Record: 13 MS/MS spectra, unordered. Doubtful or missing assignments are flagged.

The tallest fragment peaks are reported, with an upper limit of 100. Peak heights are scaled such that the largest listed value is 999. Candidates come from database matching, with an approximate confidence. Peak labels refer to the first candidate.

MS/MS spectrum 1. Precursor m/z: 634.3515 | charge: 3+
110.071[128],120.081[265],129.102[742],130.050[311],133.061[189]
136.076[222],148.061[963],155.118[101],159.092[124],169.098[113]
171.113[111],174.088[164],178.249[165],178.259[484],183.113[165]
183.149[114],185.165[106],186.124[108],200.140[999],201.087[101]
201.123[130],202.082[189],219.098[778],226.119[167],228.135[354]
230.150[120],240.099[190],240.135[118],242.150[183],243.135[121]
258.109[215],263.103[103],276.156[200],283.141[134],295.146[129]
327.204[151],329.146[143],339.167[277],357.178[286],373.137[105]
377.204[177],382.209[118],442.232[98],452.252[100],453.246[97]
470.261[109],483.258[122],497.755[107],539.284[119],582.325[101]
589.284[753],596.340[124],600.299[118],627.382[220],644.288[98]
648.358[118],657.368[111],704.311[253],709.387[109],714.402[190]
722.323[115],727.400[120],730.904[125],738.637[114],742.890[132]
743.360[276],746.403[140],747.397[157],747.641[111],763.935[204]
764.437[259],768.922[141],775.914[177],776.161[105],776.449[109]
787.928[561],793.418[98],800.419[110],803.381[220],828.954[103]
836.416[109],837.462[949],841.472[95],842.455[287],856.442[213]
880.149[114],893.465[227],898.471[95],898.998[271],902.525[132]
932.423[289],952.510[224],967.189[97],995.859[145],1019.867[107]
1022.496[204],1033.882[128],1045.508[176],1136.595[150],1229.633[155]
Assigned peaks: none made
Peptide: no confident match

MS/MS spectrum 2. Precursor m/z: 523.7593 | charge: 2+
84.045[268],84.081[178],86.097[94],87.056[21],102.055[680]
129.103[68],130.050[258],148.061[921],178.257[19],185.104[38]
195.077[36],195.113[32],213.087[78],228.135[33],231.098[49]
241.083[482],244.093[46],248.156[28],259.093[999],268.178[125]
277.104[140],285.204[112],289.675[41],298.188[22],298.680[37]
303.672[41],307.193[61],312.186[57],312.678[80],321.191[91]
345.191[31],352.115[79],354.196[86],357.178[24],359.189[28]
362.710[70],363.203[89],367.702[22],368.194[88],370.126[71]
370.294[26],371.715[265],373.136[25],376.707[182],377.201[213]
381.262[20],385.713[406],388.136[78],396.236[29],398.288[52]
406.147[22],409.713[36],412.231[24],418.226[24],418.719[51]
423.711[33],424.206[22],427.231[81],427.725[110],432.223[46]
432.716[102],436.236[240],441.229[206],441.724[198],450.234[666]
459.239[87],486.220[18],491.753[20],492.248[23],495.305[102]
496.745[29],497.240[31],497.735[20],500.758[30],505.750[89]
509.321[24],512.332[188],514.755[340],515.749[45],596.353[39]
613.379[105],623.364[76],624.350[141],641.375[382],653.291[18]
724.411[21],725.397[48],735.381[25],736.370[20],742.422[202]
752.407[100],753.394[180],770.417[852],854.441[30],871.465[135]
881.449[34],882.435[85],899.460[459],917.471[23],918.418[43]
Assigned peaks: 84.045 = imm E-H2O | 84.081 = imm K-NH3 | 86.097 = imm L/I | 87.056 = imm N | 102.055 = imm E | 130.050 = y1-H2O | 148.061 = y1 | 228.135 = int(IN) | 244.093 = int(NE) | 248.156 = b4-NH3 2+ | 259.093 = y2-H2O | 268.178 = b2-NH3 | 277.104 = y2 | 285.204 = b2 | 312.186 = b5-H2O 2+ | 312.678 = b5-NH3 2+ | 321.191 = b5 2+ | 357.178 = int(INE) | 370.294 = a3 | 373.136 = int(NEE) | 376.707 = b6-H2O 2+ | 377.201 = b6-NH3 2+ | 381.262 = b3-NH3 | 385.713 = b6 2+ | 388.136 = y3-H2O | 398.288 = b3 | 406.147 = y3 | 441.229 = b7-H2O 2+ | 441.724 = b7-NH3 2+ | 450.234 = b7 2+ | 486.220 = int(INEE) | 495.305 = b4-NH3 | 512.332 = b4 | 514.755 = p-H2O 2+ | 613.379 = a5 | 623.364 = b5-H2O | 624.350 = b5-NH3 | 641.375 = b5 | 742.422 = a6 | 752.407 = b6-H2O | 753.394 = b6-NH3 | 770.417 = b6 | 871.465 = a7 | 881.449 = b7-H2O | 882.435 = b7-NH3 | 899.460 = b7 | 918.418 = y7
Peptide: KRINEEEE (prob. 0.98)

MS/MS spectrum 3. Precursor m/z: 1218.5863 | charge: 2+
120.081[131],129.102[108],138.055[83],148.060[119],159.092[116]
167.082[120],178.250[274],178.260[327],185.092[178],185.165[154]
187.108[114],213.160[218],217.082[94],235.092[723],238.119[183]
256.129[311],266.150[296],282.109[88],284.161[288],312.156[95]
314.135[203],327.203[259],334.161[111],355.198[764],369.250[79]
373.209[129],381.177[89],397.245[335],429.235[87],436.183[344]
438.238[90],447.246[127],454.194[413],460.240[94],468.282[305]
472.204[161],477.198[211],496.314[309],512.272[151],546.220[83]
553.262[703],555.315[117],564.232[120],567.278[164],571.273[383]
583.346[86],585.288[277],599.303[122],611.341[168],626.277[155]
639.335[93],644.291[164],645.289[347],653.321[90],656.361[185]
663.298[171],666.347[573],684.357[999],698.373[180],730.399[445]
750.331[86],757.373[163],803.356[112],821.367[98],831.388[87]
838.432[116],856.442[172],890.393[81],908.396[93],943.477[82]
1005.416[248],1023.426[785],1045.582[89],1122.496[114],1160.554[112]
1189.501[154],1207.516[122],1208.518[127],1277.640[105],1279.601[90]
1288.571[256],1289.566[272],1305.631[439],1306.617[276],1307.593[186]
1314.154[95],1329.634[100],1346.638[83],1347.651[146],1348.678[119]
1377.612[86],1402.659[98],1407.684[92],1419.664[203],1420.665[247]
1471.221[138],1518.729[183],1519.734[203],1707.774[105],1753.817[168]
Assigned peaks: 148.060 = y1 | 217.082 = y2-H2O | 235.092 = y2 | 312.156 = b3-H2O | 334.161 = y3 | 429.235 = y4-H2O | 447.246 = y4 | 567.278 = b6-H2O | 585.288 = b6 | 656.361 = a7 | 666.347 = b7-H2O | 684.357 = b7 | 730.399 = y7 | 1160.554 = b11 | 1346.638 = b13
Peptide: ISEPSAVPTDYSVSASDPSVLVSE (prob. 0.90)

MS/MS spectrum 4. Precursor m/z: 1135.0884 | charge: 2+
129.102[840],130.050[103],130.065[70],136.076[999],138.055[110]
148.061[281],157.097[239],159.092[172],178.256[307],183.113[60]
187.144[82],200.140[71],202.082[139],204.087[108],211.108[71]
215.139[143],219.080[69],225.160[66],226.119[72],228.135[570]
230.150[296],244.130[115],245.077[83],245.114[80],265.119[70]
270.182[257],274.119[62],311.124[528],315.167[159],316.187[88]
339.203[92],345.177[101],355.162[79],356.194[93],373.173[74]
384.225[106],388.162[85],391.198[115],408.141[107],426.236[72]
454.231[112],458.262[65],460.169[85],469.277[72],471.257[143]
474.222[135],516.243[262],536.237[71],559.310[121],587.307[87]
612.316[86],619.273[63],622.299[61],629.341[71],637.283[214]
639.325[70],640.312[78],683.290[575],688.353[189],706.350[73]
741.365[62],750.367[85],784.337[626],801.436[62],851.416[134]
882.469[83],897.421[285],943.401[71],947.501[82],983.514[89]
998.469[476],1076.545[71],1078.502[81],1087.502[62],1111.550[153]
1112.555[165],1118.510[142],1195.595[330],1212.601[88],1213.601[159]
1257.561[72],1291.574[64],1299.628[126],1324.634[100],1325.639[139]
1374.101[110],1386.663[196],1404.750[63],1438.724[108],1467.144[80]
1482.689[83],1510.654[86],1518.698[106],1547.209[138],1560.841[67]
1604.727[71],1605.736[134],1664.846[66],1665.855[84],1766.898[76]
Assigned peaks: 130.050 = y1-H2O | 136.076 = imm Y | 148.061 = y1 | 200.140 = a2 | 211.108 = b2-NH3 | 228.135 = b2 | 245.077 = y2-H2O | 391.198 = b3 | 882.469 = y8 | 947.501 = b18 2+ | 983.514 = y9 | 1076.545 = y20-H2O 2+ | 1195.595 = y11 | 1324.634 = y12 | 1325.639 = y12 isotope | 1664.846 = y16 | 1665.855 = y16 isotope
Peptide: VQYLTGGLIEPDTPGRVPLDE (prob. 0.90)

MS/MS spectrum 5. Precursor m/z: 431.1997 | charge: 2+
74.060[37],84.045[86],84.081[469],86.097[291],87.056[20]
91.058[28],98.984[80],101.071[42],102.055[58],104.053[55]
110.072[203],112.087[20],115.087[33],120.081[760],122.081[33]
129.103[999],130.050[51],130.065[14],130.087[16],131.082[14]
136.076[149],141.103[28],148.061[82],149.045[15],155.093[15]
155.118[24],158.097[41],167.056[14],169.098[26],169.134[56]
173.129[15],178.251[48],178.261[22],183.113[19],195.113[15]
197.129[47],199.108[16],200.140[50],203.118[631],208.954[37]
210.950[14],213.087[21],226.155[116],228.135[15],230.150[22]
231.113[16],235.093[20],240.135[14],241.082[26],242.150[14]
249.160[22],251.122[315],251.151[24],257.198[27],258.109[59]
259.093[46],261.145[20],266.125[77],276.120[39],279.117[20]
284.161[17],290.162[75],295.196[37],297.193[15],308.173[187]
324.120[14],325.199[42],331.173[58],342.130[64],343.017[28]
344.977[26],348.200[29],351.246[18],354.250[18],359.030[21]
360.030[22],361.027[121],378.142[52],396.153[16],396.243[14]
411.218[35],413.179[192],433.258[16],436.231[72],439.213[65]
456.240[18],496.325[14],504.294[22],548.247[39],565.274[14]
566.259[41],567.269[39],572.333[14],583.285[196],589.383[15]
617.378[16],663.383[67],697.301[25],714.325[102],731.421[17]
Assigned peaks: 84.045 = imm E-H2O | 86.097 = imm L/I | 101.071 = imm Q | 102.055 = imm E | 104.053 = imm M | 110.072 = imm H | 120.081 = imm F | 130.050 = y1-H2O | 148.061 = y1 | 251.122 = a2 | 258.109 = y2-H2O | 259.093 = y2-NH3 | 276.120 = y2 | 279.117 = b2 | 308.173 = int(GLH) | 396.153 = y3-NH3 | 413.179 = y3 | 436.231 = int(GLHQ) | 439.213 = int(MGLH) | 565.274 = y5-H2O | 566.259 = y5-NH3 | 583.285 = y5 | 714.325 = y6
Peptide: FMGLHQE (prob. 0.90)

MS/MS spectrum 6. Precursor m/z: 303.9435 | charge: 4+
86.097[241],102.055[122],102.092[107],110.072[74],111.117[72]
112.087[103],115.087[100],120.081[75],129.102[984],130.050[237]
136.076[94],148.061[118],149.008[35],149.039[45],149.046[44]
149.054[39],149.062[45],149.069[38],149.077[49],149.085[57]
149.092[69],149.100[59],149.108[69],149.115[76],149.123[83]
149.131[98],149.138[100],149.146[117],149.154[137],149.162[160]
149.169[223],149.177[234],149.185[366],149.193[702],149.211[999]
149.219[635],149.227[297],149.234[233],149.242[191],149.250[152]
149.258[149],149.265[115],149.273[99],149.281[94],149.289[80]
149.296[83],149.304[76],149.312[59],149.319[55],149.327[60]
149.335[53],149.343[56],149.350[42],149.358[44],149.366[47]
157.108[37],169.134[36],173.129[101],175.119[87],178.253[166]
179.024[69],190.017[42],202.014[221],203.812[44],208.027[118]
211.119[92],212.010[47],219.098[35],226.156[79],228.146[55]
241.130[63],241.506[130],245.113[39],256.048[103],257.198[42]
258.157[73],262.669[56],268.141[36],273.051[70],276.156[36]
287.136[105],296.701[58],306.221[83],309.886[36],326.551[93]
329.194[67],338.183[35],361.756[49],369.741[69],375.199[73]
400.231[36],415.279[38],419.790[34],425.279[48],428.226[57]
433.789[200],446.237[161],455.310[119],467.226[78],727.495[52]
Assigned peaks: 86.097 = imm L/I | 102.055 = imm E | 112.087 = imm R-NH3 | 129.102 = b2 2+ | 130.050 = y1-H2O | 148.061 = y1 | 219.098 = y2 | 257.198 = b2 | 262.669 = b4-NH3 2+ | 375.199 = y3 | 428.226 = y4-H2O | 446.237 = y4
Peptide: KKQRLLARAE (prob. 0.90)

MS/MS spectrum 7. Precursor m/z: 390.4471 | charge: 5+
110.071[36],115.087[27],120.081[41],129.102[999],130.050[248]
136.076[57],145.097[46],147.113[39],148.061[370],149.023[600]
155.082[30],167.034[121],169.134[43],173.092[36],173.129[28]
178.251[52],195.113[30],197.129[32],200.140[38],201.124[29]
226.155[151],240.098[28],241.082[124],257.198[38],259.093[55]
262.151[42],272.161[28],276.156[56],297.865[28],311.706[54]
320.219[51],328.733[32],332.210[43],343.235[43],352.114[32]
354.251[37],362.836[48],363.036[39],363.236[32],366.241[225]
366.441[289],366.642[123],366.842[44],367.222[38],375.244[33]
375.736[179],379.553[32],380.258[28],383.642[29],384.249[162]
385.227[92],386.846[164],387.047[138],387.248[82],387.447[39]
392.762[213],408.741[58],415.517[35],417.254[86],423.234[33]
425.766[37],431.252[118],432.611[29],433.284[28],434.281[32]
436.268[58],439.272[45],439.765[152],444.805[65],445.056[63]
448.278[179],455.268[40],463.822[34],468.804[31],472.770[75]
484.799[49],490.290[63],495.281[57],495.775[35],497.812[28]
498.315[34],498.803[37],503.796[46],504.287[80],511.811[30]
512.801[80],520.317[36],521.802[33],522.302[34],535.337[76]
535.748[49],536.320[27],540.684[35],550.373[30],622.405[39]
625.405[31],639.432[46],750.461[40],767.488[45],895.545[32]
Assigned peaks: none made
Peptide: no confident match

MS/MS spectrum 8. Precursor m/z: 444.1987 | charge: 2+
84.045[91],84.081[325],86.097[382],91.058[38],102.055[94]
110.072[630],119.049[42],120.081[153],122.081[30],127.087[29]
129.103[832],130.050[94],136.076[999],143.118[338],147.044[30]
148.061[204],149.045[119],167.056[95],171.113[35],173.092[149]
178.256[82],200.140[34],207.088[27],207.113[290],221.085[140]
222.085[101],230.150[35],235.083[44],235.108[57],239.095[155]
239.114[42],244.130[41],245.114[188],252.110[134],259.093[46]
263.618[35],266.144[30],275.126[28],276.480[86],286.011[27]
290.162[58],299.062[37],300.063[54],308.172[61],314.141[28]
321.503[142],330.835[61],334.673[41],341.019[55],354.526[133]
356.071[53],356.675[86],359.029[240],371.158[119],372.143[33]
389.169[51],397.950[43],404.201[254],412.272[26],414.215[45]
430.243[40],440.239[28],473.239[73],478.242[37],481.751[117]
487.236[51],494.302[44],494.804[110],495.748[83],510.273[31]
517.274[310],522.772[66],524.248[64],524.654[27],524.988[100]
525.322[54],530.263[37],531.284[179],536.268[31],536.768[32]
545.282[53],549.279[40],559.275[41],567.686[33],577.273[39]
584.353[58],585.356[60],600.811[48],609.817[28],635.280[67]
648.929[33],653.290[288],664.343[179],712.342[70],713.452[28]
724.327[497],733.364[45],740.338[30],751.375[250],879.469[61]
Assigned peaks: 84.045 = imm E-H2O | 102.055 = imm E | 130.050 = y1-H2O | 136.076 = imm Y | 148.061 = y1 | 207.113 = a2 | 235.108 = b2 | 524.248 = y4 | 549.279 = a5 | 577.273 = b5 | 635.280 = y5-H2O | 653.290 = y5 | 712.342 = a6 | 724.327 = y6 | 740.338 = b6
Peptide: YAERGYE (prob. 0.95)

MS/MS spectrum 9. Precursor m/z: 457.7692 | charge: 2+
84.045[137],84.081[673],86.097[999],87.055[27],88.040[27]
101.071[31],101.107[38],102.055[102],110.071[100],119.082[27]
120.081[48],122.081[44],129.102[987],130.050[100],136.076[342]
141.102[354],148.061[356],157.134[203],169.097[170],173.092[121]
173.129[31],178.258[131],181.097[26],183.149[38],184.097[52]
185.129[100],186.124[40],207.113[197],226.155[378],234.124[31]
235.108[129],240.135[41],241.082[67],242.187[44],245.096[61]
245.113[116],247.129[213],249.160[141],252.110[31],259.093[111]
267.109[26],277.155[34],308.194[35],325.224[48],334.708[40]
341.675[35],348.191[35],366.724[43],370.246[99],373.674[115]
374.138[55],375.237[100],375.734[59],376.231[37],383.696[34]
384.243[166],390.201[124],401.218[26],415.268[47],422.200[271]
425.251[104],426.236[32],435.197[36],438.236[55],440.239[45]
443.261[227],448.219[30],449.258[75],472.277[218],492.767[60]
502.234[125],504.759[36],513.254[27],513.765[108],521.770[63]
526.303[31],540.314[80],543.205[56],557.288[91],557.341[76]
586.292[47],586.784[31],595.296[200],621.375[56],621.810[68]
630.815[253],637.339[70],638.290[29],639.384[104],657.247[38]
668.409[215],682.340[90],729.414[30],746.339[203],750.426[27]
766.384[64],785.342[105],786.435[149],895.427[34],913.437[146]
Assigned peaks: 84.045 = imm E-H2O | 84.081 = imm K-NH3 | 86.097 = imm L/I | 101.107 = a1 | 102.055 = imm E | 130.050 = y1-H2O | 148.061 = y1 | 169.097 = b2-NH3 | 186.124 = b2 | 247.129 = y2 | 325.224 = int(PKV) | 334.708 = b7 2+ | 375.237 = b8-H2O 2+ | 384.243 = b8 2+ | 415.268 = a5 | 425.251 = b5-H2O | 426.236 = b5-NH3 | 443.261 = b5 | 449.258 = p-NH3 2+ | 472.277 = y4 | 540.314 = b6 | 668.409 = b7 | 729.414 = y7 | 786.435 = y8
Peptide: KGGSLPKVE (prob. 0.90)

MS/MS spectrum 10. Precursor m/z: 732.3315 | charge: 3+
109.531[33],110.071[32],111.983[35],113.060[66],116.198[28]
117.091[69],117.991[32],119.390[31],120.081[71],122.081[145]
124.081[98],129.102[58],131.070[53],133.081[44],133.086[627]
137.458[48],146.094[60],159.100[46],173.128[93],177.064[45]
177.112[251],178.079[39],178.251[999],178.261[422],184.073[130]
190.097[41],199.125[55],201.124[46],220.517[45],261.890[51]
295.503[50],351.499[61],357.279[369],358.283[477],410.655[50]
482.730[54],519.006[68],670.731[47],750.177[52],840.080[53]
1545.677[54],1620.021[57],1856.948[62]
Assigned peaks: none made
Peptide: unassigned

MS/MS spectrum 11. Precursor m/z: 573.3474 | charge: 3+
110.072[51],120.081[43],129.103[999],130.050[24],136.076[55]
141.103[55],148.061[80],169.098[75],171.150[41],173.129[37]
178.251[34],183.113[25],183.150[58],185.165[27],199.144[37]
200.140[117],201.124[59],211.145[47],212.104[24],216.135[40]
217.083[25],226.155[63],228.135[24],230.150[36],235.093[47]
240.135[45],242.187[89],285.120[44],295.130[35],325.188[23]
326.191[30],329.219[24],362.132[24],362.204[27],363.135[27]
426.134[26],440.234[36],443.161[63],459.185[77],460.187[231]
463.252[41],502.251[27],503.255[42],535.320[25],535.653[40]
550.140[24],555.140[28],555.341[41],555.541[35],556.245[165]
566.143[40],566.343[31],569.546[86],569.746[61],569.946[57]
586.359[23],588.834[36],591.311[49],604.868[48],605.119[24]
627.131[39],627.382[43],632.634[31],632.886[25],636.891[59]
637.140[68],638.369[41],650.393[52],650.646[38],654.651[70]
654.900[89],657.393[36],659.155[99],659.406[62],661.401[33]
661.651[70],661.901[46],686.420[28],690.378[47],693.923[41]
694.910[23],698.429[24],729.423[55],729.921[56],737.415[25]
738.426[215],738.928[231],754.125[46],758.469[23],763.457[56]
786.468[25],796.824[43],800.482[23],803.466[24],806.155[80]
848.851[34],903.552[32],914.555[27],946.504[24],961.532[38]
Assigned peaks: none made
Peptide: unassigned

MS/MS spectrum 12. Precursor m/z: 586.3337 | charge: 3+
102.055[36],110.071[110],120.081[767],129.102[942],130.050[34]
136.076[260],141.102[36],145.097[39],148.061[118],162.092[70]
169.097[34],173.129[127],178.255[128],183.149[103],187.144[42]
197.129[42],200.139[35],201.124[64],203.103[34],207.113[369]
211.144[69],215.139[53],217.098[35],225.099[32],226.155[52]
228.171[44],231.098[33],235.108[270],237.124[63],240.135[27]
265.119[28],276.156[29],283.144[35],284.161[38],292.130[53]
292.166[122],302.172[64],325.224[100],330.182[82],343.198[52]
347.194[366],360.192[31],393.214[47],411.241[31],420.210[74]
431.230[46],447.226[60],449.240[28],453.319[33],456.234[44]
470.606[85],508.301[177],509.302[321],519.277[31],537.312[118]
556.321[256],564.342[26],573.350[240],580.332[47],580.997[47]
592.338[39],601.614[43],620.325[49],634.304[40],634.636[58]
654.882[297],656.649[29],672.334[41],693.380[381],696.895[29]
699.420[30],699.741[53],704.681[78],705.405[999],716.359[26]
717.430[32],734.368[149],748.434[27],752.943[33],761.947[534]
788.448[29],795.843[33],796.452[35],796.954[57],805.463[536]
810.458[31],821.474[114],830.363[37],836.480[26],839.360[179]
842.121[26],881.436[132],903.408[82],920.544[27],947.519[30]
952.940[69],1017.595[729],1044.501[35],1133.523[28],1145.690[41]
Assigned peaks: none made
Peptide: no reliable match

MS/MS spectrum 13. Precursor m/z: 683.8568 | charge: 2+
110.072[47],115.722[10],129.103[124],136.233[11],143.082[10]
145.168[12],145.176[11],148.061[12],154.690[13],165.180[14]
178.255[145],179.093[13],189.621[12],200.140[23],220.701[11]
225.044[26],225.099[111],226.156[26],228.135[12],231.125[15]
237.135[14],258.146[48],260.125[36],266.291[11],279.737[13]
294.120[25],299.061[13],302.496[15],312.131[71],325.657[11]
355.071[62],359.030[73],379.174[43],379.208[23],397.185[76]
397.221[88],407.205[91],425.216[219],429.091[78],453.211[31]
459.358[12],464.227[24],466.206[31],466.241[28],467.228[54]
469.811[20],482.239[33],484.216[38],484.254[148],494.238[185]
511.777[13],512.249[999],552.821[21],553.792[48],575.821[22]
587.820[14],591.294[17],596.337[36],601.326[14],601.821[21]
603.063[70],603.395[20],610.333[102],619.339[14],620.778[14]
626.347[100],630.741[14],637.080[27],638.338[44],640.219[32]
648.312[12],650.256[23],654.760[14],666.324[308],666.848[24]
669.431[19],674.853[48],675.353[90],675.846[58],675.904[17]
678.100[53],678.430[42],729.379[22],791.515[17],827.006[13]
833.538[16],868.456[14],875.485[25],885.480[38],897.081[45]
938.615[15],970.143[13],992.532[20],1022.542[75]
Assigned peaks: 110.072 = imm H | 148.061 = y1 | 464.227 = b4-H2O | 482.239 = b4 | 511.777 = y8 2+ | 553.792 = b9 2+ | 575.821 = y9 2+ | 601.326 = b10-H2O 2+ | 601.821 = b10-NH3 2+ | 610.333 = b10 2+ | 626.347 = y10 2+ | 638.338 = b5 | 674.853 = p-H2O 2+ | 675.353 = p-NH3 2+ | 729.379 = y6 | 868.456 = y7-NH3 | 885.480 = y7 | 992.532 = b8 | 1022.542 = y8
Peptide: DTKHRPKENLE (prob. 0.99)

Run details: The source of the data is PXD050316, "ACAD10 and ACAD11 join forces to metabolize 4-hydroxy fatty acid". Sample source (organism): Homo sapiens. HA/SBP-tagged ACAD10 affinity-purified from HepG2 lysate with anti-HA or streptavidin beads; S-Trap digestion with trypsin/LysC; nano-LC reversed-phase C18 gradient; Orbitrap Fusion Lumos DDA with HCD, Orbitrap MS1/MS2; Proteome Discoverer Sequest search. Sample details: material: cell lysate affinity pull-down; extract: anti-HA pull-down. Fragmentation: HCD; instrument: Orbitrap Fusion Lumos.